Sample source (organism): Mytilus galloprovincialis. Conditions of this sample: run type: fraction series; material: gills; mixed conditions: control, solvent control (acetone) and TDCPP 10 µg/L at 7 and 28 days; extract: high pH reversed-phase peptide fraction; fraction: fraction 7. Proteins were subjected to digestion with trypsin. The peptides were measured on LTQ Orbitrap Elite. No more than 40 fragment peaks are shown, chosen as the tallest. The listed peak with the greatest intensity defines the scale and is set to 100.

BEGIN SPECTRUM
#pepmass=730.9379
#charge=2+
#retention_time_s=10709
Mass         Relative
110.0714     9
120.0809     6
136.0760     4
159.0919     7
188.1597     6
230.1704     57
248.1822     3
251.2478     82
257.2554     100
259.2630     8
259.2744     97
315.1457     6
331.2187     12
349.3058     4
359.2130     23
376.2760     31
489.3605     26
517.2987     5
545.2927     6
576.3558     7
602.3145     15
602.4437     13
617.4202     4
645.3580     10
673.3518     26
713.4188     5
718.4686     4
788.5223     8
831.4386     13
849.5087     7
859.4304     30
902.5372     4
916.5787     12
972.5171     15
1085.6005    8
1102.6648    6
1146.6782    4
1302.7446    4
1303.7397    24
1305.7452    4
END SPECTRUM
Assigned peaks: 230.17 [intact tag] | 376.28 [y1] | 859.43 [b5] | 489.36 [y2] | 673.35 [b4] | 359.21 [b1] | 972.52 [b6] | 602.31 [b3] | 831.44 [a5] | 602.44 [y3] | 331.22 [a1] | 916.58 [y6] | 645.36 [a4] | 788.52 [y4] | 1085.60 [b7] | 159.09 [Imm-W] | 1102.66 [y7] | 315.15 [internal WGA] | 545.29 [b2] | 517.30 [a2]
Call: [TMT6plex]-EWGAWILK[TMT6plex], probability 99%
Calculated monoisotopic mass: 1459.8593 Da
Cleavages seen: 7 of 7
Probable second peptide in the scan: [TMT6plex]-K[TMT6plex]ADEINK[TMT6plex]LEQTIMTQLK[TMT6plex]/4 at m/z 730.69, with 617.42 [y3] | 718.47 [y4] | 849.51 [y5] | 902.54 [b4]